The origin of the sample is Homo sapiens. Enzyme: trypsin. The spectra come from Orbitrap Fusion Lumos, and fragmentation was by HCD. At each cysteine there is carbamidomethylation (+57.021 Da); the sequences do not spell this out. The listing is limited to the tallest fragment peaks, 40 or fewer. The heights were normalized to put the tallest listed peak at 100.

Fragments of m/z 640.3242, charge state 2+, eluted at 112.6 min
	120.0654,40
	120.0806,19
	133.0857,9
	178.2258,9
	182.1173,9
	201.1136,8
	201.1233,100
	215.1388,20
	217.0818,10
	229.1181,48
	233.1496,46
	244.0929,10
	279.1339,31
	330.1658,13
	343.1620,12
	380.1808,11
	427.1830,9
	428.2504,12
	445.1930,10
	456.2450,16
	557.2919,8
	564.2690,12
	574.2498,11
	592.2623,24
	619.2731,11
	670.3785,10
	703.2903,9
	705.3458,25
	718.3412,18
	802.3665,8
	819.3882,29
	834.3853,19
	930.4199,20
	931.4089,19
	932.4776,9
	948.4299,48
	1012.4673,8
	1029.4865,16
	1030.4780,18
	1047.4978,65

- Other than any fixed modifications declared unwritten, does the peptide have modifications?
  No, there is none to report.

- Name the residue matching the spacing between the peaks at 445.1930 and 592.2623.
  Peak-to-peak difference 147.0693; matches phenylalanine (F), residue mass 147.0684.

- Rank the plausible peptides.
  DLTDFLENVLT (prob. 0.99)

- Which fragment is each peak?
  * 120.0654 = y1
* 233.1496 = y2
* 229.1181 = b2
* 330.1658 = b3
* 445.1930 = b4
* 592.2623 = b5
* 705.3458 = b6
* 834.3853 = b7
* 948.4299 = b8
* 1047.4978 = b9
* 215.1388 = y2-H2O
* 428.2504 = y4-H2O
* 557.2919 = y5-H2O
* 670.3785 = y6-H2O
* 932.4776 = y8-H2O
* 427.1830 = b4-H2O
* 574.2498 = b5-H2O
* 930.4199 = b8-H2O
* 931.4089 = b8-NH3
* 1029.4865 = b9-H2O
* 1030.4780 = b9-NH3
* 201.1233 = a2
* 564.2690 = a5
* 217.0818 = internal TD
* 244.0929 = internal EN
* 343.1620 = internal ENV
* 456.2450 = internal LENV
* 120.0806 = immonium F

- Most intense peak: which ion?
  For m/z 201.1233, the assignment is a2: the first 2 residues (DL), charge 1+, minus CO.

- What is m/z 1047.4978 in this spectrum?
  m/z 1047.4978 corresponds to b9, i.e. the first 9 residues (DLTDFLENV), charge 1+.

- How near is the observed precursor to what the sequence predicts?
  That is an error of -0.4 ppm, since the calculated m/z is 640.3245.